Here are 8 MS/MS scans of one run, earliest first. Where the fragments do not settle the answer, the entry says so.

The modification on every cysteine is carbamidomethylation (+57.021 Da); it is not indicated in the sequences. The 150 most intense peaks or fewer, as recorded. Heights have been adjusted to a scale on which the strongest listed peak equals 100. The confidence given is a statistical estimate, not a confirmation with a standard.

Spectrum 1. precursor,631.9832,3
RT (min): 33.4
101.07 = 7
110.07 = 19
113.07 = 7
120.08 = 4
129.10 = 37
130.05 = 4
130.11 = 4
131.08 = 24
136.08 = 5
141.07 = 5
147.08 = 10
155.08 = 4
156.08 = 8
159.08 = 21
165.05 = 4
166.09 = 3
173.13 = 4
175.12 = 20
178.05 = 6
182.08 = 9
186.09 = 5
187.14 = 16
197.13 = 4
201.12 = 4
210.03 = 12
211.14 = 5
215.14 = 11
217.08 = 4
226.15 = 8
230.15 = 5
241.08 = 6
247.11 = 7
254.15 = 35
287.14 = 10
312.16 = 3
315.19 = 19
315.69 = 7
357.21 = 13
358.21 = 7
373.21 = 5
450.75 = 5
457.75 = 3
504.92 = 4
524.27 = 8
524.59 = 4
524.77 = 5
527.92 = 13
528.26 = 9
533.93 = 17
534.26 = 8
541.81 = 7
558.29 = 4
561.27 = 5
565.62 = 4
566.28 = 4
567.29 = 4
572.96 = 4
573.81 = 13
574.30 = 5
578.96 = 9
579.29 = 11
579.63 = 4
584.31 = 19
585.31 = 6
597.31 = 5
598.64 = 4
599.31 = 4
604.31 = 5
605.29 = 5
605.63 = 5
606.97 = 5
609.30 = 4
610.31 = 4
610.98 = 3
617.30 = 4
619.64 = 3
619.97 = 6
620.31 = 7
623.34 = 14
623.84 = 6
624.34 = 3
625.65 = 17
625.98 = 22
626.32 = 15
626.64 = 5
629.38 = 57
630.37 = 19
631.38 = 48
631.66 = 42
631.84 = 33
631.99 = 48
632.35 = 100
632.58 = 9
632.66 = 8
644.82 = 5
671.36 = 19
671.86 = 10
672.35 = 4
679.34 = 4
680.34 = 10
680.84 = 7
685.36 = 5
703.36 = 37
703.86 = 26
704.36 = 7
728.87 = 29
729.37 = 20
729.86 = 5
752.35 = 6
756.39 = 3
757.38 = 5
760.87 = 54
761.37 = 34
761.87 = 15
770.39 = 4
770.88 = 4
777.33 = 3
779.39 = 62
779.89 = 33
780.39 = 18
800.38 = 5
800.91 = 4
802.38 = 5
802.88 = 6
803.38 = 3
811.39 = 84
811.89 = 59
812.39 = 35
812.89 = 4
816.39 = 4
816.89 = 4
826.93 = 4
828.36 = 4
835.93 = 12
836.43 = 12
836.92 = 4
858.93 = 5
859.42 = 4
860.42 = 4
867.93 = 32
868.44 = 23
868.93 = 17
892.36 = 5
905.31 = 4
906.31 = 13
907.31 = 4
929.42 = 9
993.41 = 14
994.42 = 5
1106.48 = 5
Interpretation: RAQLDTKTDSTGTHSLY
Certainty: low
Close rivals: none
Peak annotations: 101.07 (imm. Q); 110.07 (imm. H); 136.08 (imm. Y); 182.08 (y1+); 457.75 (b8++); 567.29 (b5-NH3+); 584.31 (b5+); 585.31 (b5+ 13C); 605.29 (y11++); 609.30 (b11++); 625.98 (parent-H2O+++); 626.32 (parent-H2O+++ 13C); 679.34 (b13-H2O++); 685.36 (b6+); 760.87 (y14-H2O++); 761.37 (y14-H2O++ 13C); 761.87 (y14-H2O++ 13C2); 800.38 (b15++)

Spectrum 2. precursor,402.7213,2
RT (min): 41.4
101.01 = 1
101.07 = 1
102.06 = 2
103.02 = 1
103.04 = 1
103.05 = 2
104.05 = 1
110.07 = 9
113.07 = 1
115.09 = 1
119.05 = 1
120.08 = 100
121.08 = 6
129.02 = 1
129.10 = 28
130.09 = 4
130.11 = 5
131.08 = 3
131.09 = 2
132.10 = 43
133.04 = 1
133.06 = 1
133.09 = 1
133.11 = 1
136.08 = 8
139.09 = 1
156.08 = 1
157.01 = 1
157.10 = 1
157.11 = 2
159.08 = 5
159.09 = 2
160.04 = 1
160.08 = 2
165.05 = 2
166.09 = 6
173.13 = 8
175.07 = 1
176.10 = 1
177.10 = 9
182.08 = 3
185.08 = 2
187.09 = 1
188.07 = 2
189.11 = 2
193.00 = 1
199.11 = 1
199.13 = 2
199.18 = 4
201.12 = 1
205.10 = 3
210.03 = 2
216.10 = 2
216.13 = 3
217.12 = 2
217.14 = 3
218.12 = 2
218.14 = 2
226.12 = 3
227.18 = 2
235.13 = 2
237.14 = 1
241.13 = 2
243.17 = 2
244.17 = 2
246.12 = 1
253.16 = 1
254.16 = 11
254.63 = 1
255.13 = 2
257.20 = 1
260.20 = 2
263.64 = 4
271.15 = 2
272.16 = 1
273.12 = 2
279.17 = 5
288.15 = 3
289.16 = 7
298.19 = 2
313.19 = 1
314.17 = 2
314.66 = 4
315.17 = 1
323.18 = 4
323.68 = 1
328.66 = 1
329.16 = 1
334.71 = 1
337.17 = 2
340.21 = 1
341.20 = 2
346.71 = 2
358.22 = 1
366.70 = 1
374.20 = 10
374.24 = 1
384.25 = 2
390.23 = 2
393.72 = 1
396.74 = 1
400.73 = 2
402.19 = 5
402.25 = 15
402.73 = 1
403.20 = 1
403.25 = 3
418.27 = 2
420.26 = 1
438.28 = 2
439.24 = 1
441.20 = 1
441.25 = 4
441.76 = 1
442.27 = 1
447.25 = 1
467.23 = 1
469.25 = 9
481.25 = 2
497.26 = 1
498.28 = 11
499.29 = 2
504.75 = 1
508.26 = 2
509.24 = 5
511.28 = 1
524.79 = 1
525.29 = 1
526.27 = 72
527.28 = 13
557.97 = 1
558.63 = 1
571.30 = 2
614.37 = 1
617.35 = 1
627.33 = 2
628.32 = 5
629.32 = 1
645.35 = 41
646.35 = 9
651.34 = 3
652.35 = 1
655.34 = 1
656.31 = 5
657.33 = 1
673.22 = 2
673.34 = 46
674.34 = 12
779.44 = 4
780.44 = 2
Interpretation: RPSQGFL
Certainty: fairly high
Close rivals: none
Monoisotopic mass: 803.4290 Da
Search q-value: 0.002
Protein's organism: Homo sapiens
Peak annotations: 101.07 (imm. Q); 120.08 (imm. F); 121.08 (imm. F 13C); 132.10 (y1+); 177.10 (internal GF-CO); 205.10 (internal GF); 216.10 (internal SQ); 226.12 (b4-H2O++); 235.13 (b4++); 237.14 (b2-NH3+); 254.16 (b2+); 254.63 (b5-H2O++); 255.13 (b5-NH3++); 263.64 (b5++); 273.12 (internal SQG); 279.17 (y2+); 313.19 (a3+); 328.66 (b6-NH3++); 337.17 (b6++); 341.20 (b3+); 441.25 (a4+); 469.25 (b4+); 498.28 (a5+); 499.29 (a5+ 13C); 508.26 (b5-H2O+); 509.24 (b5-NH3+); 526.27 (b5+); 527.28 (b5+ 13C); 645.35 (a6+); 646.35 (a6+ 13C); 655.34 (b6-H2O+); 656.31 (b6-NH3+); 673.34 (b6+); 674.34 (b6+ 13C)

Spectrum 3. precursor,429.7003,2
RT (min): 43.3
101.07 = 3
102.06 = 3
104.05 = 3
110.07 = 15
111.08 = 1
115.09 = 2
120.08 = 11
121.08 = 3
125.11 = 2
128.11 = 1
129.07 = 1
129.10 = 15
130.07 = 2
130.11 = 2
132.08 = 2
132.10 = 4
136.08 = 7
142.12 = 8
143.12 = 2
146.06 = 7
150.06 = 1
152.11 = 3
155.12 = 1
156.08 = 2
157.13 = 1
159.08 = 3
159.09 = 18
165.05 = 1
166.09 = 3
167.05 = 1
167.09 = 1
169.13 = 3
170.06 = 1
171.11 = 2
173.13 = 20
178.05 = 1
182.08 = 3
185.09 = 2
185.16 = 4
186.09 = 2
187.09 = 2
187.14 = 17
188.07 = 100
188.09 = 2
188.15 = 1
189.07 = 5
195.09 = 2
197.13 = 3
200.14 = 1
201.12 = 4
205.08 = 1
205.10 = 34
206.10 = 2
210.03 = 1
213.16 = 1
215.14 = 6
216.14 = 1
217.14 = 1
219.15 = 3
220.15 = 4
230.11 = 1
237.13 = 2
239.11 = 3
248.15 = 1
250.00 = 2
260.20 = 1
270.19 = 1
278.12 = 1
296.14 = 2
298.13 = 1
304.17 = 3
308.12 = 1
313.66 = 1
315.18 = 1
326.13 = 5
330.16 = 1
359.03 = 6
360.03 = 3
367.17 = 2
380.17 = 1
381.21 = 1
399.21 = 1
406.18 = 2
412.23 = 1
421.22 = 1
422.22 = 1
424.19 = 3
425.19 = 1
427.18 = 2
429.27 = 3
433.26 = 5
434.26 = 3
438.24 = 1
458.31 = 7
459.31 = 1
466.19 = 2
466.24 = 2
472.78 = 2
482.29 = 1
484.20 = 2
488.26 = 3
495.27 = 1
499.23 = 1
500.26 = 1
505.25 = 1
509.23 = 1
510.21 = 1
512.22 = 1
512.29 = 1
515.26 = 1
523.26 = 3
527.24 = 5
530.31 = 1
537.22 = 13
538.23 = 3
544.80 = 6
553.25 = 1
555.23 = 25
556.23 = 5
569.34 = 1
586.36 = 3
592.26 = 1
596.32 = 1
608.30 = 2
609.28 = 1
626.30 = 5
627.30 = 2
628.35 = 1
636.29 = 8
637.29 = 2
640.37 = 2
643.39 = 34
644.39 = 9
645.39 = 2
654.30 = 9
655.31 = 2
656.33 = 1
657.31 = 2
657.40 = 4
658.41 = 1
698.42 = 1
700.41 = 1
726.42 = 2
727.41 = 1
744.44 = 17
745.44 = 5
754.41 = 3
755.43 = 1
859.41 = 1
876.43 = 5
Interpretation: MGHTGAVW
Certainty: fairly high
Close rivals: none
Monoisotopic mass: 857.3854 Da
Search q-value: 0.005
Protein's organism: Homo sapiens
Peak annotations: 104.05 (imm. M); 110.07 (imm. H); 111.08 (imm. H 13C); 159.09 (imm. W); 187.09 (y1-H2O+); 205.10 (y1+); 206.10 (y1+ 13C); 230.11 (internal TGA); 278.12 (b6++); 296.14 (internal GHT); 298.13 (a3+); 304.17 (y2+); 308.12 (b3-H2O+); 326.13 (b3+); 367.17 (internal HTGA); 427.18 (b4+); 466.19 (b5-H2O+); 484.20 (b5+); 515.26 (y5-H2O+); 527.24 (a6+); 537.22 (b6-H2O+); 538.23 (b6-H2O+ 13C); 555.23 (b6+); 556.23 (b6+ 13C); 636.29 (b7-H2O+); 637.29 (b7-H2O+ 13C); 654.30 (b7+); 655.31 (b7+ 13C)
Apparently also in the isolation window: LTGQGRLL (2+), giving 132.10 (y1+); 215.14 (b2+); 458.31 (y4+); 586.36 (y5+); 643.39 (y6+); 726.42 (b7+); 744.44 (y7+)

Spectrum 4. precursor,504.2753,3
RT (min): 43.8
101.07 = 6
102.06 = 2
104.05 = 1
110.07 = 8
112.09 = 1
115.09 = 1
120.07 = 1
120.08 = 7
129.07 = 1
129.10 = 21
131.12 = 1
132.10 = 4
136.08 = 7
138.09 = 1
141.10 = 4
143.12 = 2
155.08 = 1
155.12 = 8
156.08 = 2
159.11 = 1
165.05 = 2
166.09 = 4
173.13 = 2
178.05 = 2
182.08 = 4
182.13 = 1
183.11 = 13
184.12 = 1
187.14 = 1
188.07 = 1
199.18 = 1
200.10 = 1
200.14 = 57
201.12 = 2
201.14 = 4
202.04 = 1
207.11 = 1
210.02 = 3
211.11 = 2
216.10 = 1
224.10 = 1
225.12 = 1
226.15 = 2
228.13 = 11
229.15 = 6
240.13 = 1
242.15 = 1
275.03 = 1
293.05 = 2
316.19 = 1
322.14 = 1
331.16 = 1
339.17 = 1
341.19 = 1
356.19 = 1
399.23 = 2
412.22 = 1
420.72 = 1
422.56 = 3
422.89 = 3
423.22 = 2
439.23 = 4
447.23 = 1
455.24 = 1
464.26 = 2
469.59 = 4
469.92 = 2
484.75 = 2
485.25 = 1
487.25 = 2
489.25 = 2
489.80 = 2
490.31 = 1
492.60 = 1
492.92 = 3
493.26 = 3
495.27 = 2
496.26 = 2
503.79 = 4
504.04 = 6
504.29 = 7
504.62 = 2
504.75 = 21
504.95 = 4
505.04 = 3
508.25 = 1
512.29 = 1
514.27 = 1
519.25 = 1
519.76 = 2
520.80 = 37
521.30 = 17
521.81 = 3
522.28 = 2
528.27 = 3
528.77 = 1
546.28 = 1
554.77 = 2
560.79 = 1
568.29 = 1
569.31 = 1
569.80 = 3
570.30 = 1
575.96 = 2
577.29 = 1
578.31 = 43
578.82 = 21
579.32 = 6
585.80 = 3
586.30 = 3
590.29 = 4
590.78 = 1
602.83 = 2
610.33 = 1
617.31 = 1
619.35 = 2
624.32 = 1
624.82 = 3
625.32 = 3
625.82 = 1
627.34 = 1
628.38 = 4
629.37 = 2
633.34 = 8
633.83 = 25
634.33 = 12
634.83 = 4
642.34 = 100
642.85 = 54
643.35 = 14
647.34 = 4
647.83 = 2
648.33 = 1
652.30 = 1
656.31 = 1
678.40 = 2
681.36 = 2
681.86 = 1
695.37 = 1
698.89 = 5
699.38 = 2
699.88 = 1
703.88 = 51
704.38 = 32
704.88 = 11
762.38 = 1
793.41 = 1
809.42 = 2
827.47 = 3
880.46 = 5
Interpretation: NLQDGRAQGVRSPL
Certainty: fairly high
Close rivals: none
Monoisotopic mass: 1509.8012 Da
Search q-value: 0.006
Protein's organism: Homo sapiens
Peak annotations: 101.07 (imm. Q); 112.09 (imm. R-NH3); 132.10 (y1+); 200.10 (internal AQ); 200.14 (a2+); 201.14 (a2+ 13C); 211.11 (b2-NH3+); 228.13 (b2+); 229.15 (y2+); 242.15 (internal LQ); 316.19 (y3+); 339.17 (b3-NH3+); 356.19 (b3+); 512.29 (y10-NH3++); 520.80 (y10++); 521.30 (y10++ 13C); 521.81 (y10++ 13C2); 569.31 (y11-H2O++); 569.80 (y11-NH3++); 570.30 (y11-NH3++ 13C); 578.31 (y11++); 578.82 (y11++ 13C); 579.32 (y11++ 13C2); 628.38 (y6+); 633.34 (y12-H2O++); 633.83 (y12-NH3++); 634.33 (y12-NH3++ 13C); 634.83 (y12-NH3++ 13C2); 642.34 (y12++); 642.85 (y12++ 13C); 643.35 (y12++ 13C2); 698.89 (y13++); 699.38 (y13++ 13C); 699.88 (y13++ 13C2); 827.47 (y8+)

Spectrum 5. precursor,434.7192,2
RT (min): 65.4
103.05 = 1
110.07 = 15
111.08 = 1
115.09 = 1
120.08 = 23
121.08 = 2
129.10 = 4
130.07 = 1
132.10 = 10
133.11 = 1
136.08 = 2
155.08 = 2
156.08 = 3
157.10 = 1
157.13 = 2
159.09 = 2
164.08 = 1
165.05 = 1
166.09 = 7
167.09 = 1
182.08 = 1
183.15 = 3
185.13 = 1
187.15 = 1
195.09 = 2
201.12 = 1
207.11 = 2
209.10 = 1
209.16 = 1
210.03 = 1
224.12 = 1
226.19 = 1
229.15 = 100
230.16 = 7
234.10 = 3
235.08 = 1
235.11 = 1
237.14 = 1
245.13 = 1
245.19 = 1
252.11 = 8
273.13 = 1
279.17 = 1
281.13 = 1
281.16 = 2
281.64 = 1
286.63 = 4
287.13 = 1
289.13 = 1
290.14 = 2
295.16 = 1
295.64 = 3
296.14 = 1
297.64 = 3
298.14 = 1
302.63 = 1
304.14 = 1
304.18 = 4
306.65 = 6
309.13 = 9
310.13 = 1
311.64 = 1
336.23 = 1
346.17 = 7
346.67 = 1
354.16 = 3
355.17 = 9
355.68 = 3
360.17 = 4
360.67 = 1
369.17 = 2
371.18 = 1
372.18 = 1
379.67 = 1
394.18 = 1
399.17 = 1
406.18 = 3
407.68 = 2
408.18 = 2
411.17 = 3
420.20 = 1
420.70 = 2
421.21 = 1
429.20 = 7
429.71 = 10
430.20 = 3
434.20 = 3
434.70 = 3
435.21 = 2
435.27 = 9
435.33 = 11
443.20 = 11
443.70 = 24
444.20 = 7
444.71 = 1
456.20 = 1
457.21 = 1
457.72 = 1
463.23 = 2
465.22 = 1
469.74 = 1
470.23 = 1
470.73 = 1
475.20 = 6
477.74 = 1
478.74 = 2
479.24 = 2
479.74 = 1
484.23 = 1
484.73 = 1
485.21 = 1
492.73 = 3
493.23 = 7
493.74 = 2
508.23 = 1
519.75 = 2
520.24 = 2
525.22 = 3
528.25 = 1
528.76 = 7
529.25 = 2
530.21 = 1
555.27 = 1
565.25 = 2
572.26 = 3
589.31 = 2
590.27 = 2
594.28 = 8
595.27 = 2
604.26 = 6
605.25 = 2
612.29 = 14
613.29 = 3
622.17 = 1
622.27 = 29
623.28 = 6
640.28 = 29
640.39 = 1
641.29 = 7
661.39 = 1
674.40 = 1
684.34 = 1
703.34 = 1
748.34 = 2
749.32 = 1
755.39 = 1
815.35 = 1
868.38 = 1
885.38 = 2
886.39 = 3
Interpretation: GGHGPSFPL
Certainty: fairly high
Close rivals: none
Monoisotopic mass: 867.4239 Da
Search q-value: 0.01
Protein's organism: Homo sapiens
Peak annotations: 110.07 (imm. H); 111.08 (imm. H 13C); 120.08 (imm. F); 121.08 (imm. F 13C); 132.10 (y1+); 133.11 (y1+ 13C); 155.08 (internal GP); 167.09 (internal GH-CO); 195.09 (internal GH); 207.11 (internal SF-CO); 224.12 (a3+); 229.15 (y2+); 230.16 (y2+ 13C); 234.10 (b3-H2O+); 235.11 (internal SF); 245.13 (internal FP); 252.11 (b3+); 309.13 (b4+); 310.13 (b4+ 13C); 311.64 (b7-H2O++); 360.17 (b8-H2O++); 360.67 (b8-H2O++ 13C); 369.17 (b8++); 406.18 (b5+); 475.20 (b6-H2O+); 612.29 (a7+); 613.29 (a7+ 13C); 622.27 (b7-H2O+); 623.28 (b7-H2O+ 13C); 640.28 (b7+); 641.29 (b7+ 13C)

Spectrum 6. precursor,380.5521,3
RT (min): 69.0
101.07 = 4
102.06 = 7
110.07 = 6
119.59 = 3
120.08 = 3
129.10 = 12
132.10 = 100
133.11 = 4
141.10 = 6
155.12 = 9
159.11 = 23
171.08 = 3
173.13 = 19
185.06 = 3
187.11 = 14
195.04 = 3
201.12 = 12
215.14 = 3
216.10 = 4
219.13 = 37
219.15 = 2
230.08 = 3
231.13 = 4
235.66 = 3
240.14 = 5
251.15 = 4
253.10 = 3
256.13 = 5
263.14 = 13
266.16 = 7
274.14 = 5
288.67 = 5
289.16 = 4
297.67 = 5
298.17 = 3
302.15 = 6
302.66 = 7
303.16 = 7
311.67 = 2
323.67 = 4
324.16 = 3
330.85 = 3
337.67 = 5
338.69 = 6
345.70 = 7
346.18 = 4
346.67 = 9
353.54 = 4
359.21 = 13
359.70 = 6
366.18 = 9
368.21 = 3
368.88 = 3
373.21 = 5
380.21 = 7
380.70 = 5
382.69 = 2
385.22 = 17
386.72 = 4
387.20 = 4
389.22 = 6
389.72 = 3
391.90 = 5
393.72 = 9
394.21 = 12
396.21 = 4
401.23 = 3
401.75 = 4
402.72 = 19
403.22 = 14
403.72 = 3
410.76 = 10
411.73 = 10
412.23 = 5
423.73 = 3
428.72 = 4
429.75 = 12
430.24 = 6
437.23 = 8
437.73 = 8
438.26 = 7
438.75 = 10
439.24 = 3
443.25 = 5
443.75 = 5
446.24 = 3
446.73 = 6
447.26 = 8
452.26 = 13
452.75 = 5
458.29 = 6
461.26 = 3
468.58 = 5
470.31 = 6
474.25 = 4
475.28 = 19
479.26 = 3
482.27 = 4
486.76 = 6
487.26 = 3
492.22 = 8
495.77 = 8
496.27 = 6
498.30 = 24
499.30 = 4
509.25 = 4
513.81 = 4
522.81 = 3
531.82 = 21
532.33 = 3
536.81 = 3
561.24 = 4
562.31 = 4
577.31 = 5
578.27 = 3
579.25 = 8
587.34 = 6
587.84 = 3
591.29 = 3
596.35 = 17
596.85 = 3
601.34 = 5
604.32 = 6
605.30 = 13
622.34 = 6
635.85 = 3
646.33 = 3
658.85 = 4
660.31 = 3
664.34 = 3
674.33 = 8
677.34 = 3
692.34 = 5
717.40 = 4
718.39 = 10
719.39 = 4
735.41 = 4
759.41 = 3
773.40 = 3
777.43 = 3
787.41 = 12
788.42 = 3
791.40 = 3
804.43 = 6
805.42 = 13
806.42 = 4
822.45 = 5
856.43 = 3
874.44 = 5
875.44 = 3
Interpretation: QKDHLLSVSL
Certainty: high
Close rivals: none
Monoisotopic mass: 1138.6346 Da
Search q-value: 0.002
Protein's organism: Homo sapiens
Peak annotations: 101.07 (a1+); 110.07 (imm. H); 132.10 (y1+); 133.11 (y1+ 13C); 201.12 (y2-H2O+); 219.13 (y2+); 240.14 (b2-NH3+); 256.13 (internal SVS-H2O); 274.14 (internal SVS); 302.66 (b5-H2O++); 303.16 (b5-NH3++); 311.67 (b5++); 359.21 (b6-H2O++); 366.18 (internal DHL); 368.21 (b6++); 402.72 (b7-H2O++); 403.22 (b7-NH3++); 403.72 (b7-NH3++ 13C); 411.73 (b7++); 412.23 (b7++ 13C); 452.26 (b8-H2O++); 461.26 (b8++); 479.26 (internal DHLL); 492.22 (b4-NH3+); 495.77 (b9-H2O++); 496.27 (b9-H2O++ 13C); 509.25 (b4+); 604.32 (b5-H2O+); 605.30 (b5-NH3+); 717.40 (b6-H2O+); 718.39 (b6-NH3+); 719.39 (b6-NH3+ 13C); 735.41 (b6+); 804.43 (b7-H2O+); 805.42 (b7-NH3+); 806.42 (b7-NH3+ 13C); 822.45 (b7+)

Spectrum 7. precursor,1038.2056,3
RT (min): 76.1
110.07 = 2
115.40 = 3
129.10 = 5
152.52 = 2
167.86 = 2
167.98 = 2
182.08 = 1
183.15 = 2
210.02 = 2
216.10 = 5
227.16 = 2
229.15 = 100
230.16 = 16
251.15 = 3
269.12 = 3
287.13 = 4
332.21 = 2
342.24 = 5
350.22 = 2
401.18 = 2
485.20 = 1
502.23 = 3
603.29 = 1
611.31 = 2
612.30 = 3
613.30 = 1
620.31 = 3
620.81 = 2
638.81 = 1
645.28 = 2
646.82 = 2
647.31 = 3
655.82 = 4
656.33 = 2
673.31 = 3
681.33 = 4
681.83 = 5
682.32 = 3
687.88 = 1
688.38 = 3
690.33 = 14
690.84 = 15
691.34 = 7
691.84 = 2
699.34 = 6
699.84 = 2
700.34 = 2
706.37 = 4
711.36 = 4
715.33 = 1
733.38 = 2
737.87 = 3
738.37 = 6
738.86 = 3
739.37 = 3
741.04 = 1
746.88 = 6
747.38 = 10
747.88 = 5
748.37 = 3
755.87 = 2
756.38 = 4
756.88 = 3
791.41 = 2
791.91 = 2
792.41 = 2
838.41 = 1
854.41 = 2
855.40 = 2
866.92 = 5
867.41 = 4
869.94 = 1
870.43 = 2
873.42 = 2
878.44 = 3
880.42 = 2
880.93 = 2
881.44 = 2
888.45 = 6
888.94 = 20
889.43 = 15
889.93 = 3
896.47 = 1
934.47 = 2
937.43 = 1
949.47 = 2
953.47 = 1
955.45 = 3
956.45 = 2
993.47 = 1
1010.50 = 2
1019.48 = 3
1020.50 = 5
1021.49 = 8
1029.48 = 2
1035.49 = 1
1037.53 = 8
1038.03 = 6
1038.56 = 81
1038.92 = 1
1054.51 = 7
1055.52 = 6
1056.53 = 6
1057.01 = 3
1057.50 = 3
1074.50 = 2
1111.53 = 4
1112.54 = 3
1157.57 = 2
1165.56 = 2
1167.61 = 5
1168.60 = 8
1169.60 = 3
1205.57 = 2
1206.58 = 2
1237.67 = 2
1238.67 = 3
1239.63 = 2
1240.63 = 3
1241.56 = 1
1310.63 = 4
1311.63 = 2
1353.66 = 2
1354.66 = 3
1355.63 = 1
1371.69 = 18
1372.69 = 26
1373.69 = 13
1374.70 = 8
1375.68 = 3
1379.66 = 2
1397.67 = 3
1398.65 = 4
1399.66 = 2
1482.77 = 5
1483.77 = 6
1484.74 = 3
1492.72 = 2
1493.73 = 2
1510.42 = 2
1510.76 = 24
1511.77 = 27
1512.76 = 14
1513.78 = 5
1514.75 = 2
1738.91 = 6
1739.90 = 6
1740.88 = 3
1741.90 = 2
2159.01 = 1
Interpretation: not identified

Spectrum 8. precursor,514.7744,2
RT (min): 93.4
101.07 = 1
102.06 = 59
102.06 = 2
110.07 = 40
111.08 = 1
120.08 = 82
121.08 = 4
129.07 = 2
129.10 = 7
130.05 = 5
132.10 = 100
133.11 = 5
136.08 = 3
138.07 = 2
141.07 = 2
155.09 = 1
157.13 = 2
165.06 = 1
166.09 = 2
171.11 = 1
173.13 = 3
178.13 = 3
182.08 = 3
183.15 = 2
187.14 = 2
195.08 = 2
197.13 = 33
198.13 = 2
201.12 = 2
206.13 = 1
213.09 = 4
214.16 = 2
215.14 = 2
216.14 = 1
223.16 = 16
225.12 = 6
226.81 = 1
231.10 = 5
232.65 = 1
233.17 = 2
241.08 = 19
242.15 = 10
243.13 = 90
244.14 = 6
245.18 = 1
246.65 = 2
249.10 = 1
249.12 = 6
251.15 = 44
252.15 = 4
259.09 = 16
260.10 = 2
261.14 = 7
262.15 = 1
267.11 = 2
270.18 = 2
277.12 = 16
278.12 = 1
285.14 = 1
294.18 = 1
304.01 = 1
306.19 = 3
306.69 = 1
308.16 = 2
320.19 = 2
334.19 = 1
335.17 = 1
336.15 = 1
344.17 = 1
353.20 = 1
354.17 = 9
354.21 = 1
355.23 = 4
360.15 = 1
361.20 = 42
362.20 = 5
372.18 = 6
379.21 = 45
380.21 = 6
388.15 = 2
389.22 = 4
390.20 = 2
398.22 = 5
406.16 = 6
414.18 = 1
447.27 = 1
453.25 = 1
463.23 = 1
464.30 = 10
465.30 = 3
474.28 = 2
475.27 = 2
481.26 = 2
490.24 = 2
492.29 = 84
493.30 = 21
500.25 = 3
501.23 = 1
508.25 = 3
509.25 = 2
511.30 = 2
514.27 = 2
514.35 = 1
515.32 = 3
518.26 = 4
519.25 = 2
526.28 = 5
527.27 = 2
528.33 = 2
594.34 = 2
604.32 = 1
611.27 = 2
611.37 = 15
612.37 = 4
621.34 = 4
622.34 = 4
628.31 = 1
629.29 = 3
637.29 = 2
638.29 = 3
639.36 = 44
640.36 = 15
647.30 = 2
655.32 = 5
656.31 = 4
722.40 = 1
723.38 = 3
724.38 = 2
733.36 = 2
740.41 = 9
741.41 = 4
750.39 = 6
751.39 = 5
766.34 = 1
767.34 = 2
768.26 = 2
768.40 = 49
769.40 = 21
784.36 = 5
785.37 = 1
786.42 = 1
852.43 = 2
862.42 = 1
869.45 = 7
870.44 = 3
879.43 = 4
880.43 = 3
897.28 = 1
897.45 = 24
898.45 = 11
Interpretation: HLQLFEEL
Certainty: fairly high
Close rivals: none
Monoisotopic mass: 1027.5338 Da
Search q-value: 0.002
Protein's organism: Homo sapiens
Peak annotations: 101.07 (imm. Q); 102.06 (imm. E); 110.07 (imm. H); 111.08 (imm. H 13C); 120.08 (imm. F); 121.08 (imm. F 13C); 132.10 (y1+); 133.11 (y1+ 13C); 214.16 (internal LQ-CO); 223.16 (a2+); 231.10 (internal EE-CO); 241.08 (internal EE-H2O); 242.15 (internal LQ); 243.13 (y2-H2O+); 244.14 (y2-H2O+ 13C); 246.65 (b4++); 249.12 (internal FE-CO); 251.15 (b2+); 252.15 (b2+ 13C); 259.09 (internal EE); 260.10 (internal EE 13C); 261.14 (y2+); 262.15 (y2+ 13C); 277.12 (internal FE); 278.12 (internal FE 13C); 320.19 (b5++); 355.23 (internal LQL); 361.20 (b3-H2O+); 362.20 (b3-H2O+ 13C); 372.18 (y3-H2O+); 379.21 (b3+); 380.21 (b3+ 13C); 388.15 (internal FEE-H2O); 389.22 (internal QLF); 390.20 (internal LFE); 406.16 (internal FEE); 464.30 (a4+); 465.30 (a4+ 13C); 474.28 (b4-H2O+); 475.27 (b4-NH3+); 492.29 (b4+); 493.30 (b4+ 13C); 518.26 (internal QLFE); 519.25 (y4-H2O+); 611.37 (a5+); 612.37 (a5+ 13C); 622.34 (b5-NH3+); 639.36 (b5+); 640.36 (b5+ 13C); 740.41 (a6+); 741.41 (a6+ 13C); 750.39 (b6-H2O+); 751.39 (b6-H2O+ 13C); 768.40 (b6+); 769.40 (b6+ 13C); 869.45 (a7+); 879.43 (b7-H2O+); 880.43 (b7-H2O+ 13C); 897.45 (b7+); 898.45 (b7+ 13C)

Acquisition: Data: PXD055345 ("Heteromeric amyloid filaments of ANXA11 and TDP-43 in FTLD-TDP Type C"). The sample originates from Homo sapiens. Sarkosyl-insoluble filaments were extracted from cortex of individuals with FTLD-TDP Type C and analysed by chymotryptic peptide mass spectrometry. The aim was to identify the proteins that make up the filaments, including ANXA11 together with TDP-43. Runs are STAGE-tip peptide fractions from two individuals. The sample: material: prefrontal cortex, sarkosyl-insoluble filament extract; clinical group: FTLD-TDP type C; extract: sarkosyl-insoluble, chymotrypsin digest; fraction: 3. Proteins were cut into peptides with chymotrypsin. Mass spectrometer Q Exactive Plus, fragmentation HCD.